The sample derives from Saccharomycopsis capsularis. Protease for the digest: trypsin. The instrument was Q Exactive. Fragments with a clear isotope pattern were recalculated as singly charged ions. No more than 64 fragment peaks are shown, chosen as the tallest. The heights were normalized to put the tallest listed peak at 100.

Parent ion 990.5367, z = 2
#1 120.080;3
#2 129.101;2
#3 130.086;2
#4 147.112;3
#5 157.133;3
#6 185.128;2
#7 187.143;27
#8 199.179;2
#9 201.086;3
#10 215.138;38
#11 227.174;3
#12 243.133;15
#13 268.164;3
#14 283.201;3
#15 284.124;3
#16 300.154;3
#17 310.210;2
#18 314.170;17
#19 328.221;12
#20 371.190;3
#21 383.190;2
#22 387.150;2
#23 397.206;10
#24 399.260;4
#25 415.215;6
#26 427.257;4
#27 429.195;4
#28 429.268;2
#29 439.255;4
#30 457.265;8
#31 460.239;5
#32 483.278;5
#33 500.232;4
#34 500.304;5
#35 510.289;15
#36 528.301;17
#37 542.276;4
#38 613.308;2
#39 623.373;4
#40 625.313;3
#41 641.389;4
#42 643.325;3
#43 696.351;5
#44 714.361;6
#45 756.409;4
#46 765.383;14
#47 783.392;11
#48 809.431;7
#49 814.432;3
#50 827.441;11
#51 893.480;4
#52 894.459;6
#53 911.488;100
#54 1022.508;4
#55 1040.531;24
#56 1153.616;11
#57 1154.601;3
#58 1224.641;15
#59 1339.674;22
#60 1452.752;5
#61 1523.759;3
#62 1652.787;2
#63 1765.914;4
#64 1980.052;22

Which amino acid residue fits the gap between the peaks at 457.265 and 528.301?
Observed difference: 71.036. Matching residue: alanine (A). Residue mass: 71.037.

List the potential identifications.
TLLEAIDAIEPPTRPTDK
How sure: very high

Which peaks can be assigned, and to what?
ion	m/z
y1	147.11
y4	460.24
y7	814.43
y8	911.49
y9	1040.53
y10	1153.62
y11	1224.64
y12	1339.67
y13	1452.75
y16	1765.91
b2	215.14
b3	328.22
b4	457.27
b5	528.30
b6	641.39
b7	756.41
b8	827.44
b15^2	809.43
y1-H2O	129.10
y1-NH3	130.09
y8-H2O	893.48
y8-NH3	894.46
y9-H2O	1022.51
b3-H2O	310.21
b4-H2O	439.26
b5-H2O	510.29
b6-H2O	623.37
a2	187.14
a4	429.27
a5	500.30
parent	1980.05
int. AI-CO	157.13
int. AI	185.13
int. LL-CO	199.18
int. EA	201.09
int. LL	227.17
int. LE	243.13
int. AID	300.15
int. LEA	314.17
int. AIDA	371.19
int. EAID	429.20